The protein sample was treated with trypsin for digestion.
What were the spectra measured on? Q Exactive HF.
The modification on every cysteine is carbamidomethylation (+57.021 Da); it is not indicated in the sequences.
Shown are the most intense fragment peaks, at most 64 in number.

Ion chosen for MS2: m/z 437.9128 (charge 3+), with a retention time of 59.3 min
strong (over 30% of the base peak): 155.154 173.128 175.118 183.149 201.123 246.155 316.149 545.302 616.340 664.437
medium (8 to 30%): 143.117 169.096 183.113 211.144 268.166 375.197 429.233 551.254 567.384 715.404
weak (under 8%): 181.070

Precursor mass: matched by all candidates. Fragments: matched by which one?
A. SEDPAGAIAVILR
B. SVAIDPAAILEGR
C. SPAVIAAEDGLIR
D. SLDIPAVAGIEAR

Answer: D, SLDIPAVAGIEAR. Counting the matched b and y ions gives 1 for A, 1 for B, 1 for C and 9 for D.

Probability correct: 99%
Fragment ions: 169.096 -> int. PA, 173.128 -> a2, 175.118 -> y1, 183.113 -> b2-H2O, 183.149 -> int. IP-CO, 201.123 -> b2, 211.144 -> int. IP, 246.155 -> y2, 268.166 -> int. PAV, 316.149 -> b3, 375.197 -> y3, 429.233 -> b4, 545.302 -> y5, 616.340 -> y6, 715.404 -> y7